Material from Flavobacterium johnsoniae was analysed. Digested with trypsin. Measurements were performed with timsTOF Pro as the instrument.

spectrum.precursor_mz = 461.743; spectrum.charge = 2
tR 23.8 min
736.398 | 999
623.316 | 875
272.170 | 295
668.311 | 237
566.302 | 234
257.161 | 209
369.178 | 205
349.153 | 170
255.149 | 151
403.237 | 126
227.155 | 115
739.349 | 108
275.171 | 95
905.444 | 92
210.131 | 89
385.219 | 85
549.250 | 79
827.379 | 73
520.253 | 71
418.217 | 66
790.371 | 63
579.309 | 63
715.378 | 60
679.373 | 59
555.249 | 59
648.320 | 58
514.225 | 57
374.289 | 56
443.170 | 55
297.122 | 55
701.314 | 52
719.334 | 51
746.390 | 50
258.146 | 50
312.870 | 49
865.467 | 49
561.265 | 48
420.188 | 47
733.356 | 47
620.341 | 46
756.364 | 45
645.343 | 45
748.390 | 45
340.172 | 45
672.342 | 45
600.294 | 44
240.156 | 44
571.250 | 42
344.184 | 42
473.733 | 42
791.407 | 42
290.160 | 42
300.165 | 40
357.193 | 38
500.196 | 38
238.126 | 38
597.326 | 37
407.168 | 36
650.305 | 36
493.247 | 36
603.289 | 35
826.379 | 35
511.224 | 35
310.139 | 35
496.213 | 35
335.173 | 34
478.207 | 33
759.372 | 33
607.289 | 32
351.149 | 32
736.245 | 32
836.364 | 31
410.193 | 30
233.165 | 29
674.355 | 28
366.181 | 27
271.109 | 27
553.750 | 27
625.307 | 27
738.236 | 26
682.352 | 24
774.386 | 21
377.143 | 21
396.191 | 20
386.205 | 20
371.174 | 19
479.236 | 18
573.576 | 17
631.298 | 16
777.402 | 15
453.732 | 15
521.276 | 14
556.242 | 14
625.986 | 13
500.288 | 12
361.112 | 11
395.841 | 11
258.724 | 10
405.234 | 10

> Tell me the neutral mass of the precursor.
921.471 Da, obtained as 2 × (m/z − 1.00728).

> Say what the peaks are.
275.171 = y2, 403.237 = y3, 566.302 = y4, 623.316 = y5, 736.398 = y6, 300.165 = b2, 357.193 = b3, 520.253 = b4, 648.320 = b5, 257.161 = y2-H2O, 258.146 = y2-NH3, 385.219 = y3-H2O, 386.205 = y3-NH3, 631.298 = b5-NH3, 349.153 = internal GYQ, 420.188 = internal YQQ

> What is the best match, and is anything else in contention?
WLGYQQK (prob. 99%)

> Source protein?
Alpha-2-macroglobulin domain protein (SAMN05444388_101405, A0A1M5GGP9), residues 1540 to 1546.

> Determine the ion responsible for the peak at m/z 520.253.
That's b4 at m/z 520.253, in other words the first 4 residues (WLGY), charge 1+.